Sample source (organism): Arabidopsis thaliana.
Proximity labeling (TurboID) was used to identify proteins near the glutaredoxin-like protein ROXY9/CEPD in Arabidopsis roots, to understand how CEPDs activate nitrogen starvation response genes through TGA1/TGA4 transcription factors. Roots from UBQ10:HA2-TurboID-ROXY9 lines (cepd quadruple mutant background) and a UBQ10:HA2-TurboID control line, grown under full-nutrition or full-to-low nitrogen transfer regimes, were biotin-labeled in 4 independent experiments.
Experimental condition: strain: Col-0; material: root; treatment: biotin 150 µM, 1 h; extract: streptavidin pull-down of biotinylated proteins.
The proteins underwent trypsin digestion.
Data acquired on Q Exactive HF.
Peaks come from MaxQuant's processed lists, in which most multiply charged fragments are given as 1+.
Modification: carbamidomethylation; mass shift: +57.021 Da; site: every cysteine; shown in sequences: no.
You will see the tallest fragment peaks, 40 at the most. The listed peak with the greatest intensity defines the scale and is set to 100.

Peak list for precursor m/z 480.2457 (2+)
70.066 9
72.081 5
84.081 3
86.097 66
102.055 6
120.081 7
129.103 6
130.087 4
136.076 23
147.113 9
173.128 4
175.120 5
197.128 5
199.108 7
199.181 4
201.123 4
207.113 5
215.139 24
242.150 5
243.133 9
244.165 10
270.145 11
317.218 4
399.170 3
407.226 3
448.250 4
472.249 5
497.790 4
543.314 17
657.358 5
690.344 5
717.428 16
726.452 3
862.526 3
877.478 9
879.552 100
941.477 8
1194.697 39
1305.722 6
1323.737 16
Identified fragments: 147.113 y1 | 317.218 y3 | 543.314 y5 | 690.344 y6 | 199.108 b2 | 270.145 b3 | 129.103 y1-H2O | 130.087 y1-NH3 | 399.170 b4-H2O | 242.150 a3 | 448.250 prec-CH4SO++ | 70.066 immonium P | 84.081 immonium K-NH3 | 86.097 immonium L/I | 102.055 immonium E
Rank 1: [+27.9949]-LGAM[+15.9949]PEGLK
Est. probability: 85%
Modified residues: formylation on the N-terminus and oxidation on M4 | Formula: C41H70N10O14S | Intensity explained: 33% | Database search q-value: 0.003 | Observed mass: 958.477 Da | Order not shown by the fragments: L1-G2, P5-E6, G7-L8